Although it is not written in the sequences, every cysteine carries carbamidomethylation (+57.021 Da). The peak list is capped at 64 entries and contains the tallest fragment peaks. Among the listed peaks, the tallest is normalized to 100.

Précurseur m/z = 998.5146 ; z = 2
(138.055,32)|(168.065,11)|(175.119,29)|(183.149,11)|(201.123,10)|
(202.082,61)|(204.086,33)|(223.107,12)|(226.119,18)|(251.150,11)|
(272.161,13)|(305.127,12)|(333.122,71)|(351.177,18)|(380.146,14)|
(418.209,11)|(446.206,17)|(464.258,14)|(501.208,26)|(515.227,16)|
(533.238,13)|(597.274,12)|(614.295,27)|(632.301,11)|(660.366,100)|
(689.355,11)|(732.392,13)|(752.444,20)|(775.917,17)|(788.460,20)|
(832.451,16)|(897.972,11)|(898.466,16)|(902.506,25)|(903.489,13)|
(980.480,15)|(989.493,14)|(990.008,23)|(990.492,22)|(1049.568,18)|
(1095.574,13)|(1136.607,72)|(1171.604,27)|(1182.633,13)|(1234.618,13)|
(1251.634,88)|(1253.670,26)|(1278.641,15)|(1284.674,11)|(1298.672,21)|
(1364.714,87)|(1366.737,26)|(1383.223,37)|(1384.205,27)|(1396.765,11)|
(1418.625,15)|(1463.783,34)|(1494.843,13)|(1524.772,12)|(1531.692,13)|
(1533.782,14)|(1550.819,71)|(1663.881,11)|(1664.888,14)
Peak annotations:
660.366  y6
1251.634  y11
1364.714  y12
1136.607  y10
1550.819  y14
333.122  b3
202.082  b2
1463.783  y13
175.119  y1
614.295  b6-H2O
902.506  y8
788.460  y7
1049.568  y9
446.206  b4
775.917  y14 2+
832.451  y15 2+
515.227  b5-H2O
898.466  y16 2+ isotope
1533.782  y14-NH3
732.392  y13 2+
533.238  b5
305.127  a3
632.301  b6
897.972  y16 2+
418.209  a4
201.123  int. LS
Candidate sequences: {"SNMLSVIDSFNKPSTSLR": 0.99}
Modifications: none
Molecular formula: C85H142N24O29S
Share of listed intensity explained: 57%
Backbone bonds with an ion: 12 of 17
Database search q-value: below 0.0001
Observed mass: 1995.015 Da
Stretches of unproven order: S1-N2, P13-L17

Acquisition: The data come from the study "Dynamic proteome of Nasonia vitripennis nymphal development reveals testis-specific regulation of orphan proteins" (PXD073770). The sample analysed here came from Nasonia vitripennis. Protein cleavage by trypsin. The experiment used Q Exactive HF as its mass spectrometer.